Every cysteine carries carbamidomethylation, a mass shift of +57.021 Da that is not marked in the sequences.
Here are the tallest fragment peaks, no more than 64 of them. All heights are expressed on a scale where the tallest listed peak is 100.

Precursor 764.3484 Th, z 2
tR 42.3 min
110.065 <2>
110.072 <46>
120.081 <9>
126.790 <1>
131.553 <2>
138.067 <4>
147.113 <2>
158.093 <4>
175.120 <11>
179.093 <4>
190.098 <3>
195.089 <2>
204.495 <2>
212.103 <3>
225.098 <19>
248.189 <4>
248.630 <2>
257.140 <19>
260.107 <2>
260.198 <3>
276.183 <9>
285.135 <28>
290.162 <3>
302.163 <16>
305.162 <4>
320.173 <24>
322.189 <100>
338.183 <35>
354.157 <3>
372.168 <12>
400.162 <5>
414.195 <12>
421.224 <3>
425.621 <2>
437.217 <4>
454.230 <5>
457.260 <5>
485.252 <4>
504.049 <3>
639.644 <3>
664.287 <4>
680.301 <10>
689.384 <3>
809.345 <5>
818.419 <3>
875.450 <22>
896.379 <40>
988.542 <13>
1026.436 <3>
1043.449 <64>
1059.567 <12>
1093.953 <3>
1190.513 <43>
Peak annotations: imm. H = 110.07; imm. F = 120.08; y1-NH3 = 158.09; y1 = 175.12; SH internal = 225.10; HF-CO internal = 257.14; HF internal = 285.14; y2-NH3 = 305.16; b3-H2O = 320.17; y2 = 322.19; b3 = 338.18; SHF-H2O internal = 354.16; SHF internal = 372.17; y3 = 437.22; a4 = 457.26; b4 = 485.25; y10++ = 664.29; y5 = 680.30; y6 = 809.35; y7 = 896.38; y8 = 1043.45; y9 = 1190.51
Assignment: ISHFFSENEDFR
Assignment confidence: 0.99
PTMs: none
Elemental formula: C69H94N18O22
Calculated monoisotopic mass: 1526.6790 Da
Precursor mass error: +2.1 ppm
Cleavages seen: 9 of 11
Species: Homo sapiens
Stretches of unproven order: I1-S2, N8-E9

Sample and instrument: This one is from Homo sapiens. The fragmentation method was HCD.